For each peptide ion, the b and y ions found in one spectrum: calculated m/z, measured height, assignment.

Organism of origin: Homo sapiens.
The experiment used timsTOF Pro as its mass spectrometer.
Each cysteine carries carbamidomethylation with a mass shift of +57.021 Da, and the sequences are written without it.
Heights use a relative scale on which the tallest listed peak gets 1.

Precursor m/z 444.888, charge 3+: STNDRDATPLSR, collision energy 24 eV
236.648 : 1.00 = y4²⁺
431.188 : 0.52 = b8²⁺
472.288 : 0.61 = y4
572.789 : 0.95 = y10²⁺
623.313 : 0.63 = y11²⁺
689.285 : 0.42 = b6
759.400 : 0.49 = y7
760.322 : 0.61 = b7

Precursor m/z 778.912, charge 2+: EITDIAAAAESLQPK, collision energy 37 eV
243.134 : 0.19 = b2
244.166 : 0.36 = y2
372.224 : 0.67 = y3
459.209 : 0.43 = b4
485.308 : 0.57 = y4
572.293 : 0.66 = b5
572.340 : 0.60 = y5
643.330 : 0.51 = b6
701.383 : 0.63 = y6
714.367 : 0.74 = b7
772.420 : 1.00 = y7
785.404 : 0.39 = b8
843.457 : 0.37 = y8
856.441 : 0.34 = b9
914.494 : 0.84 = y9
985.531 : 0.96 = y10
1072.516 : 0.24 = b11
1098.615 : 0.73 = y11
1185.600 : 0.45 = b12
1213.642 : 0.31 = y12
1314.690 : 0.07 = y13

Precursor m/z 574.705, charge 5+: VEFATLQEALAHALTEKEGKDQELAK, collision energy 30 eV
548.271 : 1.00 = b5
588.335 : 0.60 = y5
688.357 : 0.56 = y12²⁺
703.362 : 0.40 = y6
831.457 : 0.24 = y7
848.947 : 0.21 = y15²⁺
888.479 : 0.38 = y8
941.007 : 0.43 = y17²⁺
1041.047 : 0.22 = y19²⁺
1145.616 : 0.17 = y10

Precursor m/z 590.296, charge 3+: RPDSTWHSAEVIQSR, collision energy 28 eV
369.188 : 0.52 = b3
440.707 : 0.72 = b7²⁺
456.220 : 0.69 = b4
484.223 : 0.75 = b8²⁺
503.294 : 0.51 = y4
513.770 : 0.68 = y9²⁺
519.741 : 0.62 = b9²⁺
557.268 : 0.36 = b5
584.263 : 1.00 = b10²⁺
731.405 : 0.55 = y6
743.347 : 0.38 = b6
758.363 : 0.17 = y13²⁺
802.442 : 0.50 = y7
889.474 : 0.42 = y8
1026.533 : 0.55 = y9

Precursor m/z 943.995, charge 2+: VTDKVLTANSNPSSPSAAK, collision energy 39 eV
444.245 : 0.78 = b4
473.272 : 1.00 = y5
543.314 : 0.54 = b5
560.304 : 0.81 = y6
647.336 : 0.26 = y7
656.398 : 0.35 = b6
744.389 : 0.65 = y8
757.445 : 0.41 = b7
1130.544 : 0.22 = y12

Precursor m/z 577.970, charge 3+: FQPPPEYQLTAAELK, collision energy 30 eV
316.684 : 0.68 = y6²⁺
460.277 : 0.46 = y4
470.240 : 0.78 = b4
531.314 : 1.00 = y5
631.835 : 0.43 = y11²⁺
632.361 : 0.21 = y6
680.361 : 0.78 = y12²⁺
696.335 : 0.65 = b6
728.888 : 0.34 = y13²⁺
745.445 : 0.74 = y7
859.398 : 0.50 = b7
1165.610 : 0.24 = y10

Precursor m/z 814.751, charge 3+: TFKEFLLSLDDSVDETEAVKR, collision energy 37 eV
377.218 : 0.77 = b3
402.282 : 0.56 = y3
473.319 : 0.45 = y4
474.243 : 0.62 = y8²⁺
506.261 : 0.85 = b4
602.362 : 0.40 = y5
653.329 : 0.51 = b5
682.320 : 0.52 = y12²⁺
698.853 : 0.50 = b12²⁺
703.410 : 0.56 = y6
738.862 : 1.00 = y13²⁺
748.388 : 0.39 = b13²⁺
766.413 : 0.43 = b6
832.452 : 0.76 = y7
838.921 : 0.40 = y15²⁺
879.497 : 0.26 = b7
895.463 : 0.42 = y16²⁺
947.479 : 0.49 = y8
966.529 : 0.23 = b8
968.997 : 0.68 = y17²⁺
1033.518 : 0.58 = y18²⁺
1046.548 : 0.33 = y9
1097.566 : 0.28 = y19²⁺
1133.580 : 0.47 = y10
1171.100 : 0.55 = y20²⁺
1248.607 : 0.36 = y11
1309.667 : 0.31 = b11
1476.718 : 0.23 = y13

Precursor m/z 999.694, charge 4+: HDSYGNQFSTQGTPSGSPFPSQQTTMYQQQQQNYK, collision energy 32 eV
310.176 : 0.63 = y2
424.219 : 0.56 = y3
503.188 : 0.65 = b4
552.278 : 0.49 = y4
569.233 : 0.55 = b10²⁺
614.291 : 0.80 = y9²⁺
661.773 : 0.59 = b12²⁺
674.253 : 0.54 = b6
680.336 : 0.52 = y5
712.297 : 0.54 = b13²⁺
802.311 : 0.35 = b7
808.395 : 0.48 = y6
876.366 : 0.57 = b17²⁺
936.453 : 0.36 = y7
949.380 : 0.25 = b8
1000.960 : 0.77 = y16²⁺
1227.575 : 0.42 = y9
1287.090 : 0.73 = y22²⁺
1423.587 : 1.00 = b13

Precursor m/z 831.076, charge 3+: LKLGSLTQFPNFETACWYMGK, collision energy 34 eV
335.175 : 0.39 = y3
421.261 : 0.19 = b8²⁺
422.678 : 0.25 = y6²⁺
458.196 : 0.44 = y7²⁺
494.795 : 0.26 = b9²⁺
498.238 : 0.47 = y4
499.324 : 0.30 = b5
508.720 : 0.32 = y8²⁺
543.321 : 0.31 = b10²⁺
573.241 : 0.10 = y9²⁺
600.343 : 0.32 = b11²⁺
612.408 : 0.07 = b6
646.776 : 0.34 = y10²⁺
673.877 : 0.31 = b12²⁺
684.317 : 0.46 = y5
713.456 : 0.31 = b7
738.398 : 0.34 = b13²⁺
752.323 : 1.00 = y12²⁺
788.922 : 0.25 = b14²⁺
824.441 : 0.13 = b15²⁺
825.858 : 0.23 = y13²⁺
841.514 : 0.24 = b8
844.348 : 0.48 = y6
889.887 : 0.35 = y14²⁺
904.456 : 0.22 = b16²⁺
915.385 : 0.22 = y7
940.411 : 0.27 = y15²⁺
988.583 : 0.27 = b9
1016.433 : 0.48 = y8
1125.522 : 0.20 = y19²⁺
1144.548 : 0.29 = b19²⁺
1145.475 : 0.12 = y9
1199.678 : 0.04 = b11
1292.544 : 0.07 = y10
1406.587 : 0.10 = y11

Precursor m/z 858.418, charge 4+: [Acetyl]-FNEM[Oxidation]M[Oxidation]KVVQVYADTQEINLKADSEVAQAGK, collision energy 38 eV
275.171 : 0.45 = y3
403.230 : 0.83 = y4
474.267 : 0.07 = y5
488.241 : 0.44 = y10²⁺
552.288 : 0.44 = y11²⁺
573.336 : 0.76 = y6
608.830 : 0.52 = y12²⁺
665.852 : 0.87 = y13²⁺
702.378 : 0.32 = y7
722.394 : 0.43 = y14²⁺
786.915 : 0.10 = y15²⁺
789.410 : 0.17 = y8
815.368 : 0.48 = b13²⁺
850.944 : 0.44 = y16²⁺
901.468 : 0.49 = y17²⁺
904.437 : 0.48 = y9
958.982 : 1.00 = y18²⁺
975.474 : 0.60 = y10
994.500 : 0.50 = y19²⁺
1076.032 : 0.76 = y20²⁺
1103.569 : 0.44 = y11
1125.566 : 0.49 = y21²⁺
1189.595 : 0.41 = y22²⁺
1239.130 : 0.52 = y23²⁺
1330.696 : 0.27 = y13
1443.780 : 0.24 = y14

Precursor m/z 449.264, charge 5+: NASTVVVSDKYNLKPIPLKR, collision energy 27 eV
416.298 : 0.30 = y3
513.351 : 1.00 = y4
621.390 : 0.22 = y10²⁺
626.435 : 0.39 = y5
671.372 : 0.08 = b7
723.488 : 0.49 = y6
786.467 : 0.28 = y13²⁺
836.001 : 0.70 = y14²⁺
851.583 : 0.13 = y7
964.667 : 0.23 = y8

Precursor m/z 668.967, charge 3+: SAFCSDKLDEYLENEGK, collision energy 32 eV
306.145 : 0.59 = b3
333.177 : 0.21 = y3
447.220 : 0.55 = y4
455.210 : 0.11 = b8²⁺
491.230 : 0.68 = y8²⁺
512.724 : 0.72 = b9²⁺
576.262 : 0.78 = y5
577.245 : 0.63 = b10²⁺
668.234 : 0.22 = b6
669.333 : 0.46 = y11²⁺
689.346 : 0.13 = y6
726.846 : 0.49 = y12²⁺
770.362 : 0.49 = y13²⁺
850.378 : 0.71 = y14²⁺
852.410 : 0.11 = y7
909.413 : 0.42 = b8
923.912 : 1.00 = y15²⁺
981.452 : 0.27 = y8
1024.440 : 0.40 = b9
1096.479 : 0.29 = y9
1153.483 : 0.24 = b10

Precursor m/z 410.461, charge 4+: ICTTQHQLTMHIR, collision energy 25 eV
274.122 : 0.46 = b2
288.203 : 0.80 = y2
425.262 : 0.36 = y3
518.279 : 1.00 = y8²⁺
556.302 : 0.32 = y4
632.833 : 0.52 = y10²⁺
657.350 : 0.41 = y5
683.356 : 0.70 = y11²⁺
770.434 : 0.36 = y6
869.393 : 0.38 = b7
898.493 : 0.58 = y7